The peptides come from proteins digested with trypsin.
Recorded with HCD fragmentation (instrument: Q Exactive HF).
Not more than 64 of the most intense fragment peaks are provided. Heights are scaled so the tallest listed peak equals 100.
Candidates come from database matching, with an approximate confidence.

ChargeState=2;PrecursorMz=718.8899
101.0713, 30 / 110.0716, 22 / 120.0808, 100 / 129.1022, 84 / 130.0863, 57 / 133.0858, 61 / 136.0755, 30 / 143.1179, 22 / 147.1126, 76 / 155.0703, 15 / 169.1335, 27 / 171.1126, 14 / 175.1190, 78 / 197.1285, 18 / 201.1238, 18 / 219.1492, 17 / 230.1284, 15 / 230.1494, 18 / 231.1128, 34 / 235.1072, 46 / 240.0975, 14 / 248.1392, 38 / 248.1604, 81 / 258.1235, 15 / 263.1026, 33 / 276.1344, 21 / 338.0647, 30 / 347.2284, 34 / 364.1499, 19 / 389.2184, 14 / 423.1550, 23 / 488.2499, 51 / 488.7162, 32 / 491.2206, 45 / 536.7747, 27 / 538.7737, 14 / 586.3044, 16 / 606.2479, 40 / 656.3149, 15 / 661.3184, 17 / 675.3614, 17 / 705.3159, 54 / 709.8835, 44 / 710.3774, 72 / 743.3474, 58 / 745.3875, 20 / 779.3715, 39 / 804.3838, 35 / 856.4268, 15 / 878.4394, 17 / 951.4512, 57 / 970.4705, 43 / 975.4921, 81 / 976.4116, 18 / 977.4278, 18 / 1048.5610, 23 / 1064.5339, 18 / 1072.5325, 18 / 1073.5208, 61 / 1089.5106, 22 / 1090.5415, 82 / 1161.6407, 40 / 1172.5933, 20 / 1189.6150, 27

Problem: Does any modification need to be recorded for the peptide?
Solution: No, none.

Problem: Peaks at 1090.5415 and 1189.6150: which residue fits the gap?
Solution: Difference 99.0735, in line with valine (V) (residue mass 99.0684).

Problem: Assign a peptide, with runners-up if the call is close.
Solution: QFLFRPWDVTK
Conf.: near certain
Competing matches: -

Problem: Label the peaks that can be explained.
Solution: y1 (147.1126); y2 (248.1604); y3 (347.2284); y6 (745.3875); y8 (1048.5610); y9 (1161.6407); b2 (276.1344); b3 (389.2184); b8 (1090.5415); b9 (1189.6150); y1-H2O (129.1022); y1-NH3 (130.0863); y2-H2O (230.1494); b2-H2O (258.1235); b5-NH3 (675.3614); b8-H2O (1072.5325); b8-NH3 (1073.5208); b8-H2O^2 (536.7747); b9-NH3 (1172.5933); b9-H2O^2 (586.3044); a1 (101.0713); a2 (248.1392); precursor-H2O^2 (709.8835); precursor-NH3^2 (710.3774); internal VT (201.1238); imm F (120.0808)

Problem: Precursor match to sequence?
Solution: +2.8 ppm, based on a calculated m/z of 718.8879.

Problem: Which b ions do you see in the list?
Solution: b2, b3, b8 and b9.

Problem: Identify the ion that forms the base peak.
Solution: m/z 120.0808 is labelled imm F, which refers to the immonium ion of phenylalanine.

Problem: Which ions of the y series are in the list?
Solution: y1, y2, y3, y6, y8 and y9.